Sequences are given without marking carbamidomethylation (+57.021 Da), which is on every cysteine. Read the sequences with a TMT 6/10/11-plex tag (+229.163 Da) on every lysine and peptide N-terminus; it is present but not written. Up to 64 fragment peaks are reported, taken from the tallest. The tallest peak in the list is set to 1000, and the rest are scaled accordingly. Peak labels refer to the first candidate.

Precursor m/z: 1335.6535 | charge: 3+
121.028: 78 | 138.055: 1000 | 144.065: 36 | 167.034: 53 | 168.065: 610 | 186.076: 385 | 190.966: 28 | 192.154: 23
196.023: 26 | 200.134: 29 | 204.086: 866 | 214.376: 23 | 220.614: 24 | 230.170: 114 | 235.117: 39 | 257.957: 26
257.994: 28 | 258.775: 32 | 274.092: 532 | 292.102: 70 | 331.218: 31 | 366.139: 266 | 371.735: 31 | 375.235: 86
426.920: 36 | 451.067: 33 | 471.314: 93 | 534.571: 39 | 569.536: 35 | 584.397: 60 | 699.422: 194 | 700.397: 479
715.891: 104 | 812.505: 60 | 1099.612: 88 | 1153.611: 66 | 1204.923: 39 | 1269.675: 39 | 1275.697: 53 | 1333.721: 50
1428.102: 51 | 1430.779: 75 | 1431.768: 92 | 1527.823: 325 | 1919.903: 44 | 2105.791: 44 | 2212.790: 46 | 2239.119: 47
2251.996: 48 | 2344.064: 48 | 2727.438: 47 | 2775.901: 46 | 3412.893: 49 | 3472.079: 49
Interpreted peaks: 375.235: y3 +LSR; 700.397: y6 +PLD; 1099.612: y10; 1333.721: y12 +PH; 1430.779: y13 +P; 715.891: y13²⁺; 1527.823: y14 +P; 471.314: b3 +IGA; 584.397: b4 +L; 699.422: b5 +D; 812.505: b6 +L; 1275.697: b11; 230.170: intact tag
Top hit: IGALDLTTSSSPTTTTQS[+79.9663]PAAS[+79.9663]PPPHTGQIPLDLSR (confidence 0.30) or IGALDLTTSSSPT[+79.9663]TTTQSPAAS[+79.9663]PPPHTGQIPLDLSR (confidence 0.05) or IGALDLTTSSSPTT[+79.9663]TTQSPAAS[+79.9663]PPPHTGQIPLDLSR (confidence 0.05) or IGALDLTTSSSPTTTT[+79.9663]QSPAAS[+79.9663]PPPHTGQIPLDLSR (confidence 0.05)
Measured neutral mass: 4003.939 Da

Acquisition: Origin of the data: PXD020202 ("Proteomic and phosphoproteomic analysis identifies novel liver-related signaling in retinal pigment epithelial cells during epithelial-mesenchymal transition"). Organism(s): Homo sapiens. Sample details: strain: hiPSC-derived retinal pigment epithelium (from IMR-90 fibroblast iPSCs); material: cells. enzyme=trypsin. The mass spectrometer used for acquisition was Q Exactive. Multiply charged fragments may be listed at their singly charged m/z, since the data were charge-deconvoluted.